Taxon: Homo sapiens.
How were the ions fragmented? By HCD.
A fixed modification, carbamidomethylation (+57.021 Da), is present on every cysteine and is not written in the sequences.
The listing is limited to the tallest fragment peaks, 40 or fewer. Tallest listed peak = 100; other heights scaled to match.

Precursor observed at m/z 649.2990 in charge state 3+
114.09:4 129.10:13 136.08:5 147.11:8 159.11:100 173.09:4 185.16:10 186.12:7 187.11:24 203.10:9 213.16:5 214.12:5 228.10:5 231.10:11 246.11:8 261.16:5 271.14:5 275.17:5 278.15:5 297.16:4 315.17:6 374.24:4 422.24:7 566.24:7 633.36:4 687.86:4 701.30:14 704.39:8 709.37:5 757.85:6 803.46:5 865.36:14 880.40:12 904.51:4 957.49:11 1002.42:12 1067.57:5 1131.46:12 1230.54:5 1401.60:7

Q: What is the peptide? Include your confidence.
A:
1) SVSGTLGNVEHGNQCQMK (confidence 0.99)

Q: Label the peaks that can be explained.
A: 159.11 = a2, 187.11 = b2, 701.30 = y12^2+, 865.36 = y7, 129.10 = y1-18, 1131.46 = y9, 880.40 = y16^2+, 1002.42 = y8, 246.11 = int SGT, 147.11 = y1, 186.12 = int NV-28, 1401.60 = y12, 566.24 = y4, 757.85 = y13^2+, 278.15 = y2, 271.14 = int GNV, 228.10 = int SGT-18, 214.12 = int NV, 1230.54 = y10

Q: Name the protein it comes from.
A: Protein PTHB1 (BBS9, Q3SYG4), residues 107 to 124.

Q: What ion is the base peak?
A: You are looking at a2 at m/z 159.11, which corresponds to the first 2 residues (SV), charge 1+, minus CO.

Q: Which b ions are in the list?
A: b2.